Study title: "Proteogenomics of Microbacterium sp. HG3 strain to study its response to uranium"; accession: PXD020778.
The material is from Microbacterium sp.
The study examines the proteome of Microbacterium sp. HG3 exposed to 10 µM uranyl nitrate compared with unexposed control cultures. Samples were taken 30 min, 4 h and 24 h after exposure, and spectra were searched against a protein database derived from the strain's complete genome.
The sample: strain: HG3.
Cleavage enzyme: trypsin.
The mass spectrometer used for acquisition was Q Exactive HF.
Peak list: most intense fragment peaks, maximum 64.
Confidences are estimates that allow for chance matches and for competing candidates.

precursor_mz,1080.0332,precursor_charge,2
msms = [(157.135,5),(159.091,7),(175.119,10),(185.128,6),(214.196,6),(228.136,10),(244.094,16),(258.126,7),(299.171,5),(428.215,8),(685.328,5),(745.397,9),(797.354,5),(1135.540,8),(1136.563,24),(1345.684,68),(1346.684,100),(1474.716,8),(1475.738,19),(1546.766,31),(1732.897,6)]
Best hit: ALNEWAEPIGGFEGNAQSLR (confidence 90%)
Modifications: none
Chemical formula: C95H143N27O31
Precursor mass error: +3.5 ppm
Explained intensity: 75%
Bonds covered: 8 of 19
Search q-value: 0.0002
Order not shown by the fragments: A1-L2, W5-A6, P8-I9, G10-E13, G14-L19
Fragment assignments: 157.135 a2 | 159.091 imm(W) | 175.119 y1 | 185.128 b2 | 228.136 int(LN) | 244.094 int(NE) | 299.171 b3 | 428.215 b4 | 685.328 b6 | 745.397 y7 | 797.354 b7-NH3 | 1135.540 y11 | 1345.684 y13 | 1346.684 y13 isotope | 1474.716 y14